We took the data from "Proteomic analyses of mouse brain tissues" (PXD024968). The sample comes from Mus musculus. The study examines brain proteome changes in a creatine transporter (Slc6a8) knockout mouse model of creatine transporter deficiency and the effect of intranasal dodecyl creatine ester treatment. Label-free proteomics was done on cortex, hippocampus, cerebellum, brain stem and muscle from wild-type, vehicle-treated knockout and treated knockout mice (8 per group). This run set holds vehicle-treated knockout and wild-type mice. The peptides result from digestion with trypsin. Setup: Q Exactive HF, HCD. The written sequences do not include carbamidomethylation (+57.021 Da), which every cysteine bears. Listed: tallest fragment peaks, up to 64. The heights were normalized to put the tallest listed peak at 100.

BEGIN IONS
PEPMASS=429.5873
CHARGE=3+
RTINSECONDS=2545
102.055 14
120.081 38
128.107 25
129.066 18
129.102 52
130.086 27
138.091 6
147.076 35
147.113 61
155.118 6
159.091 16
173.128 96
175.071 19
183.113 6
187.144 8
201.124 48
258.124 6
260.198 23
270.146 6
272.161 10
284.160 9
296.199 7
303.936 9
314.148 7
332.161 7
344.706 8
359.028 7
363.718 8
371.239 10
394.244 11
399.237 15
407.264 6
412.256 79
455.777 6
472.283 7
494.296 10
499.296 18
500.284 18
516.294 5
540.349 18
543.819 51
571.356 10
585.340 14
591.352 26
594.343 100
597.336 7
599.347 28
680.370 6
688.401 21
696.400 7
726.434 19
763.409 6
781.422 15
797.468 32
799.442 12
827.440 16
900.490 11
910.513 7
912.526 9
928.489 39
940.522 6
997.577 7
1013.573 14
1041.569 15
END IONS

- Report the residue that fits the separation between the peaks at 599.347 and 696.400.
  With a residue mass of 97.053, proline (P) matches the gap of 97.053.

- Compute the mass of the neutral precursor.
  That works out to 1285.740 Da: (m/z − 1.00728) × 3.

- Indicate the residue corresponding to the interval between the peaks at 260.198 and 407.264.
  The match is phenylalanine (F): gap 147.066, residue mass 147.068.

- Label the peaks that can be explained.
  - y(1), 147.113
- y(2), 260.198
- y(3), 407.264
- y(4), 494.296
- y(5), 591.352
- y(6), 688.401
- y(6)²⁺, 344.706
- y(9)²⁺, 543.819
- y(10)²⁺, 594.343
- b(2), 201.124
- b(5), 599.347
- b(6), 696.400
- y(1)-H2O, 129.102
- y(1)-NH3, 130.086
- y(7)-H2O, 799.442
- y(10)-H2O²⁺, 585.340
- b(2)-H2O, 183.113
- b(3)-H2O, 296.199
- a(2), 173.128
- a(5), 571.356
- internal PSF-H2O, 314.148
- internal PSF, 332.161
- internal TLR, 371.239
- internal LRE, 399.237
- internal TLRE, 500.284
- immonium E, 102.055
- immonium F, 120.081

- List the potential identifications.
  - VTLREPPSFIK (prob. 0.99)
Probable second peptide in the scan: SSISLAWKPPAK [z=3] - b(2) 175.071, y(4) 412.256, y(5) 540.349, y(6) 726.434, y(7) 797.468, y(9) 997.577